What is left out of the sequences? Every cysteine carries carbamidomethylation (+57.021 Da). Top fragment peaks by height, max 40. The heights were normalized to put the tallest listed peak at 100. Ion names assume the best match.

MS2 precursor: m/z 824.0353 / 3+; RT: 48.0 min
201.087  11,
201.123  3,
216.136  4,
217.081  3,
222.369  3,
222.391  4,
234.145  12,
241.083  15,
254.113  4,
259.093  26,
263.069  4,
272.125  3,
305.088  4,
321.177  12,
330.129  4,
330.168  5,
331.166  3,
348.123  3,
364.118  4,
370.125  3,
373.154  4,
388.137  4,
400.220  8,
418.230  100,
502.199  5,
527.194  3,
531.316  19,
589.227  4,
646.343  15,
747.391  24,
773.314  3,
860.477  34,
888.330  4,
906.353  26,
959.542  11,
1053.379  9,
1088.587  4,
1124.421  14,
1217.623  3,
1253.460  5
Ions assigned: 418.230 (y4); 860.477 (y8); 259.093 (internal EE); 906.353 (b8); 747.391 (y7); 531.316 (y5); 241.083 (internal EE-H2O); 646.343 (y6); 1124.421 (b10); 321.177 (y3); 234.145 (y2); 959.542 (y9); 201.087 (internal AE); 1053.379 (b9); 400.220 (y4-H2O); 502.199 (b4); 330.168 (internal LTD); 1253.460 (b11); 1088.587 (y10); 330.129 (internal AEE); 388.137 (internal EEE); 254.113 (internal PSS-H2O); 263.069 (internal DM(ox)); 364.118 (internal TDM(ox)); 888.330 (b8-H2O); 216.136 (y2-H2O); 373.154 (b3); 589.227 (b5); 1217.623 (y11); 370.125 (internal EEE-H2O); 773.314 (b7-H2O); 348.123 (internal M(ox)AE); 217.081 (internal ES); 272.125 (internal PSS)
Top hit: M(ox)PQESTTDM(ox)AEEEVLTDIPSSK
Probability correct: 99%
Other possibilities: none close
Modified residues: oxidation on M1 and oxidation on M9
Monoisotopic mass: 2469.0775 Da
Precursor mass error: +2.7 ppm
Bond coverage: 16 of 21
Protein match: Conidiation-specific protein 6 (SMACR_03185, A0A8S9A3E4)
Residues: 70-91
Observed mass: 2469.084 Da
Residues whose order the peaks leave open: M1-Q3, T6-D8, S21-K22

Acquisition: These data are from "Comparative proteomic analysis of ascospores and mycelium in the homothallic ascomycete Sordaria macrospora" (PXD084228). The sample was taken from Sordaria macrospora. Conditions of this sample: genotype: wild type; medium: SWG medium. The digest was prepared with trypsin. Recorded with HCD fragmentation (instrument: Q Exactive HF).